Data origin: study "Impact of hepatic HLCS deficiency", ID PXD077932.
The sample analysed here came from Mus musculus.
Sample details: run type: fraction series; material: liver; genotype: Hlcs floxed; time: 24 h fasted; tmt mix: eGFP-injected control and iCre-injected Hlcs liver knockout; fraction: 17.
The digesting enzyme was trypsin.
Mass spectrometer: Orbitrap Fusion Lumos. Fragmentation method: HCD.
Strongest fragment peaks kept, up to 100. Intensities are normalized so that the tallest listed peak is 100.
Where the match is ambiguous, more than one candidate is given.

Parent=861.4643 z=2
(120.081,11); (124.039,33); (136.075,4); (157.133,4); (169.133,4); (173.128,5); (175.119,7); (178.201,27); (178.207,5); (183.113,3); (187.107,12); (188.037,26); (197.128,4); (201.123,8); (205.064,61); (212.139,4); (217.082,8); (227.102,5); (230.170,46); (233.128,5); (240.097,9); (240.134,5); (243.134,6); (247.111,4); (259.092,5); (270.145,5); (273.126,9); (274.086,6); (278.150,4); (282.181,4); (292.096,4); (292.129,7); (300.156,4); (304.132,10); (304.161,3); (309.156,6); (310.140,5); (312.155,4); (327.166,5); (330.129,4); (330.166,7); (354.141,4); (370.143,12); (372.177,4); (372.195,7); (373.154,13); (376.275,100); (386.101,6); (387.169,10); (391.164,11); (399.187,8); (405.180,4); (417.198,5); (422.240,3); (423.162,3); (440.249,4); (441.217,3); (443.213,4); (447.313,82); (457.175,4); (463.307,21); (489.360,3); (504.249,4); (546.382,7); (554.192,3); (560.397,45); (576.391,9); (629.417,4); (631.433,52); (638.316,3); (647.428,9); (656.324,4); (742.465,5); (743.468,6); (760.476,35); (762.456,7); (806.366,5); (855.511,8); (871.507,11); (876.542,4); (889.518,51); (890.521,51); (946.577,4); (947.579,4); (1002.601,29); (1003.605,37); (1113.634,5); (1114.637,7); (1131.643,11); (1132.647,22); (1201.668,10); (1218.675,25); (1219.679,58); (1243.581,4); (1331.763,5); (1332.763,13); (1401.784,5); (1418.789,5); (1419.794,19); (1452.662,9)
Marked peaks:
173.128  internal SL-CO
183.113  internal SL-H2O
187.107  internal VS
201.123  internal SL
205.064  b2+
217.082  internal SE
230.170  intact tag
240.134  b3-CH4SO+
243.134  internal EI
247.111  internal M(ox)V
259.092  internal EE
304.132  b3+
312.155  internal LSE-H2O
327.166  b4-CH4SO+
330.129  internal EEA
330.166  internal LSE
372.177  internal EIE
373.154  b4-H2O+
376.275  y1+
391.164  b4+
417.198  internal SLSE
440.249  b5-CH4SO+
443.213  internal IEEA
447.313  y2+
504.249  b5+
560.397  y3+
631.433  y4+
656.324  b7-CH4SO+
742.465  y5-H2O+
760.476  y5+
871.507  y6-H2O+
889.518  y6+
890.521  y6+ M+1
1002.601  y7+
1113.634  y8-H2O+
1131.643  y8+
1218.675  y9+
1331.763  y10+
1418.789  y11+
Matches:
#1 GM(ox)VSLSEIEEALAK(tmt) 0.99
Mods: oxidation on M2 and a TMT 6/10/11-plex tag on K14
Chemical formula: C71[13C]4H129N16[15N]O26S
Monoisotopic mass: 1720.9120 Da
Precursor error: +1.2 ppm
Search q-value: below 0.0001
From protein: Microtubule-associated protein 4 (Map4, P27546)
Taxon: Mus musculus